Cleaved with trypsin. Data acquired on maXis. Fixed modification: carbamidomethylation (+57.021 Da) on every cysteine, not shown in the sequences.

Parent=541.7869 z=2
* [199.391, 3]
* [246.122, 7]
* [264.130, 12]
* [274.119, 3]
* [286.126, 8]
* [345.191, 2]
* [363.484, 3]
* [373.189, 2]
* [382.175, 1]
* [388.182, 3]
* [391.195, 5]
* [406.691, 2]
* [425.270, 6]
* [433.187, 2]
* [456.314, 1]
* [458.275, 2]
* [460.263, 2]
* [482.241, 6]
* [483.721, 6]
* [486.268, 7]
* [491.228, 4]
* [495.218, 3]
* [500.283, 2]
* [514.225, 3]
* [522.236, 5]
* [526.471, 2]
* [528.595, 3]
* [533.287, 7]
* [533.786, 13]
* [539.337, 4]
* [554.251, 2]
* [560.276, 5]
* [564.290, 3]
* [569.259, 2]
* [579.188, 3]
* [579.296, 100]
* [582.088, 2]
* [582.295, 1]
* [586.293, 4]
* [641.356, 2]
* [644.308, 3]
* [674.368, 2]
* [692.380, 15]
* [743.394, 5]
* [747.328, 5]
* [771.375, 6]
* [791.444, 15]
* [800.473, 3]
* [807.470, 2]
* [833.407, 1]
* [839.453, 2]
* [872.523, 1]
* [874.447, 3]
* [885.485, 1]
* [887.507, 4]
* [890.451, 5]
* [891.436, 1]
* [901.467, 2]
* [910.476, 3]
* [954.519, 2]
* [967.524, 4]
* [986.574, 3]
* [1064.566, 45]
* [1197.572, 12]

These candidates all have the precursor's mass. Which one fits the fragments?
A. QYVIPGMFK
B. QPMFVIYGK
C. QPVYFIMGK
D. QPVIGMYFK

The peptide is QYVIPGMFK (A).

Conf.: almost certain
Annotated peaks: y(4) at 482.241, y(5) at 579.296, y(6) at 692.380, y(7) at 791.444, y(8) at 954.519, b(3) at 391.195, b(2)-H2O at 274.119, b(3)-H2O at 373.189, b(4)-H2O at 486.268, b(7)-H2O at 771.375, a(2) at 264.130, int. PGMF at 433.187